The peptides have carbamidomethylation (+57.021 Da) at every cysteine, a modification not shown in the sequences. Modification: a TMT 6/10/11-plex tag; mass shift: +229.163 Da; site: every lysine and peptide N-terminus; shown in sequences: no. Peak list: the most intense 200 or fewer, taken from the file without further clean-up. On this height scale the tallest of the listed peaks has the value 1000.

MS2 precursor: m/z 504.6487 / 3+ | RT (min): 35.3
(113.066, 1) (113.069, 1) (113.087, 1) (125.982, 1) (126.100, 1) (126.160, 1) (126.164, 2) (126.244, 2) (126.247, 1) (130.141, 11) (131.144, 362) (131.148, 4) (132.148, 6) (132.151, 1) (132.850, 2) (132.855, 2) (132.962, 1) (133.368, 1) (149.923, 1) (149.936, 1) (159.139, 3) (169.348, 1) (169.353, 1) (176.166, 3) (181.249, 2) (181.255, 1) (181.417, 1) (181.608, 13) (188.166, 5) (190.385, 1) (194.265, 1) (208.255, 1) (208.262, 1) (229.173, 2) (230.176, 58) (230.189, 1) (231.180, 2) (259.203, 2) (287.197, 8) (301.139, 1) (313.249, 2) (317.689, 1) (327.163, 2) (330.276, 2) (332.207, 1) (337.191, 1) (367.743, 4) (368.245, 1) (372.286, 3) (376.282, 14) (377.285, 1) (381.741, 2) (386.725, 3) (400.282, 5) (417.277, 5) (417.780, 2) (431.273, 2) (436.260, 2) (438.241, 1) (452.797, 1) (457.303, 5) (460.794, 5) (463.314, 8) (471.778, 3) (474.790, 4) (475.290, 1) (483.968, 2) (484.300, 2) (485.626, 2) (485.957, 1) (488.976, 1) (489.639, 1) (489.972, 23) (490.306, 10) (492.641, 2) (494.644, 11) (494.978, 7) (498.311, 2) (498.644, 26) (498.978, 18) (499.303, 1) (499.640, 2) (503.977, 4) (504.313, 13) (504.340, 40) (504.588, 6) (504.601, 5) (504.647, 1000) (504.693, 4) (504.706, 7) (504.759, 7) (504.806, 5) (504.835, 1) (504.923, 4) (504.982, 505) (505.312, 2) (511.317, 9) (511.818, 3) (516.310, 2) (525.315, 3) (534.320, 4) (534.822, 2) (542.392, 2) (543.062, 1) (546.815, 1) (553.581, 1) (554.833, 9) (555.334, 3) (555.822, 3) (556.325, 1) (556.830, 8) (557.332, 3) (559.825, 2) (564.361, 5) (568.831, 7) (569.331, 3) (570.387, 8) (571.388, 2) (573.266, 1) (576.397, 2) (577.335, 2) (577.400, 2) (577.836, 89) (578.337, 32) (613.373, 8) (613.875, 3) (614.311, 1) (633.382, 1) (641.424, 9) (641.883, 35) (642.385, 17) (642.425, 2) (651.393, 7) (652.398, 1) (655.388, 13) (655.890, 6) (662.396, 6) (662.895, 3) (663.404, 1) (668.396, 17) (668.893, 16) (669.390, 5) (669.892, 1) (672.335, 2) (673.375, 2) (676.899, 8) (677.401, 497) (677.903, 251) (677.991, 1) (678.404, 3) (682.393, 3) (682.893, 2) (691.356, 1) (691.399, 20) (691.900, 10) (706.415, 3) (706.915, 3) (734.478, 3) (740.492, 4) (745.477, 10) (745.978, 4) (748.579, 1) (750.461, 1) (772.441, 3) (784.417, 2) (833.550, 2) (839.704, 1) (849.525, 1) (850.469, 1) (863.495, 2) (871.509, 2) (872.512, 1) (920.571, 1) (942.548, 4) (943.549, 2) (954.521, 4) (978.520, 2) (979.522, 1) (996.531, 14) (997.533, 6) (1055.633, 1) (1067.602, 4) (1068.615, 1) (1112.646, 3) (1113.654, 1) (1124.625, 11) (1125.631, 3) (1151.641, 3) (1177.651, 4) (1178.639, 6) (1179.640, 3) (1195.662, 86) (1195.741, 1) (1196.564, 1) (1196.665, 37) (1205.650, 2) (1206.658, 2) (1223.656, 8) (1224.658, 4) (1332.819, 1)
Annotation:
- 130.141: reporter
- 131.144: reporter
- 131.148: reporter
- 132.148: reporter isotope
- 132.151: reporter isotope
- 372.286: a2
- 376.282: y1
- 377.285: y1 isotope
- 400.282: b2
- 457.303: b3
- 471.778: y7^2
- 498.644: p-H2O^3
- 498.978: p-H2O^3 isotope
- 504.647: p^3
- 542.392: a4
- 556.830: y9^2
- 557.332: y9^2 isotope
- 570.387: b4
- 571.388: b4 isotope
- 942.548: y7
- 943.549: y7 isotope
- 1055.633: y8
Likeliest peptide: AVGLPGSPDLK, 45%

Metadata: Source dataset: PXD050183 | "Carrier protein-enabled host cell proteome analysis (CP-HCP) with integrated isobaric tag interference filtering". Organism of origin: Escherichia coli. Recorded for this sample: strain: DH5-alpha; material: cell lysate digest; medium: LB broth. Proteolytic enzyme: trypsin. Which instrument and fragmentation? Orbitrap Fusion and HCD.